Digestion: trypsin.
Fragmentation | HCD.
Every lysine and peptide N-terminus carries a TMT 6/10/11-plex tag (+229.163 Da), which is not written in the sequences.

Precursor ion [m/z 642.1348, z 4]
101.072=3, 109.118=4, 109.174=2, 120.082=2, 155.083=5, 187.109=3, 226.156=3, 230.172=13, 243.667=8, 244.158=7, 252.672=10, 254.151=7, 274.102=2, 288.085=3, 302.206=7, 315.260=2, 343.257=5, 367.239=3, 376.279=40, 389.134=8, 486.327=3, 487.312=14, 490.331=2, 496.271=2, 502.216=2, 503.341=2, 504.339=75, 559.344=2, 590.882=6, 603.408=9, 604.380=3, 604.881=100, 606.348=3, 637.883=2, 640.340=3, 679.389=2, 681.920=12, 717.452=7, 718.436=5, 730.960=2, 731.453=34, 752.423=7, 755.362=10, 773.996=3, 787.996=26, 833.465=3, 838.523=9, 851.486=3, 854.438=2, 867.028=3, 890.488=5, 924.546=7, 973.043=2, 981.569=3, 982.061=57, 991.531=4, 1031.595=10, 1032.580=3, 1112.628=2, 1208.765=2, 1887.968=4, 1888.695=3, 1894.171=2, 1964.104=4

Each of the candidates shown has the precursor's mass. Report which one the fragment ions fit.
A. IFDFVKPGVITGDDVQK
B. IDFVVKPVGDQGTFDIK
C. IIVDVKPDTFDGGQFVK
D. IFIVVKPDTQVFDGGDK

A

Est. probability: 0.99
Ion assignments: imm Q at 101.07, imm F at 120.08, internal PG at 155.08, intact tag at 230.17, y2-NH3 2+ at 244.16, y2 2+ at 252.67, internal PGV at 254.15, internal GDD at 288.09, y3 2+ at 302.21, a1 at 315.26, b1 at 343.26, internal PGVI at 367.24, y1 at 376.28, internal TGDD at 389.13, y2-H2O at 486.33, y2-NH3 at 487.31, b2 at 490.33, y7 2+ at 496.27, y2 at 504.34, y3 at 603.41, b6 2+ at 604.88, parent-NH3 4+ at 637.88, y11 2+ at 679.39, b8 2+ at 681.92, y4 at 718.44, b9 2+ at 731.45, b4 at 752.42, b10 2+ at 788.00, y5 at 833.47, b11 2+ at 838.52, b12 2+ at 867.03, y6 at 890.49, b13 2+ at 924.55, b14 2+ at 982.06, y7 at 991.53, b15 2+ at 1031.60, b6 at 1208.77